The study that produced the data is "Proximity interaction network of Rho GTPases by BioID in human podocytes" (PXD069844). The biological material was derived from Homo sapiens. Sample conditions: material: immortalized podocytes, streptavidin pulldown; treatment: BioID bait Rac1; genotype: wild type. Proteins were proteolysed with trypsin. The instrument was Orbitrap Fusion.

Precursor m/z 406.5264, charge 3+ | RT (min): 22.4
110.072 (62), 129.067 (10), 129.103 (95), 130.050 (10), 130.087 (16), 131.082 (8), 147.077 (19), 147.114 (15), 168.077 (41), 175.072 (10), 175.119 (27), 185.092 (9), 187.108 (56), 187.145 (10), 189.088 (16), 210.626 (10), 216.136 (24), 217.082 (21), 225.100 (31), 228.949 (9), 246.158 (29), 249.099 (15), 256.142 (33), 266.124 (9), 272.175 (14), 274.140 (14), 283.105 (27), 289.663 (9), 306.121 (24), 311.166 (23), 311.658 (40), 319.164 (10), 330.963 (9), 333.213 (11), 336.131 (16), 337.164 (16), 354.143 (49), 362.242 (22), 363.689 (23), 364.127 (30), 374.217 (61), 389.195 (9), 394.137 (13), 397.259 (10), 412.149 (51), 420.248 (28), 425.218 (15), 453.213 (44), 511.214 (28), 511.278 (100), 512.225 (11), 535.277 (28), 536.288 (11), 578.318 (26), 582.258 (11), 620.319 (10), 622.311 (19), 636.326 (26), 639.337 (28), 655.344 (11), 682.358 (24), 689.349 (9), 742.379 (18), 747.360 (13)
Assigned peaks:
Imm-H: 110.072
y1-H2O: 129.103
y1-NH3: 130.087
y1: 147.114
y3++: 210.626
b2: 225.100
y2: 333.213
b3-H2O: 336.131
b3: 354.143
y3: 420.248
a4: 425.218
b4: 453.213
y4: 535.277
b5: 582.258
y5: 636.326
y6-H2O: 747.360
Peptide call: HSEVETDSK(cm)K
How sure: 0.75
Lower-ranked matches: something else (prob. 0.25)